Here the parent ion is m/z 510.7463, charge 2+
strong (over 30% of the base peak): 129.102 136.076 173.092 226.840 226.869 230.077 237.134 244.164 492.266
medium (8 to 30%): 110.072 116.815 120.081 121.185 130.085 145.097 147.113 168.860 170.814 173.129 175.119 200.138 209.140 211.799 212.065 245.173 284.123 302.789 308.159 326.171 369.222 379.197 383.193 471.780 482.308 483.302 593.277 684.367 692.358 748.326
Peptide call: DNVVC(+45.99)LSPK - very strong, 99%
Modifications: methylthio (MMTS) blocking on C5 | Molecular formula: C42H73N11O14S2 | Calculated mass: 1019.4780 Da | Error: +0.1 ppm | Share of listed intensity explained: 22% | Bond coverage: 4 of 8 | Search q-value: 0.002 | From protein: 60S ribosomal export protein NMD3 (NMD3, Q96D46) | Precursor neutral mass: 1019.478 Da
Matched peaks: 129.102 (y1-H2O+), 130.085 (y1-NH3+), 147.113 (y1+), 212.065 (b2-H2O+), 230.077 (b2+), 244.164 (y2+), 593.277 (y5+)

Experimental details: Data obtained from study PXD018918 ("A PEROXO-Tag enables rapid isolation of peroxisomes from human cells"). Species sampled: Homo sapiens. The enzyme used for digestion was trypsin. Tandem mass spectra were obtained on Q Exactive HF-X.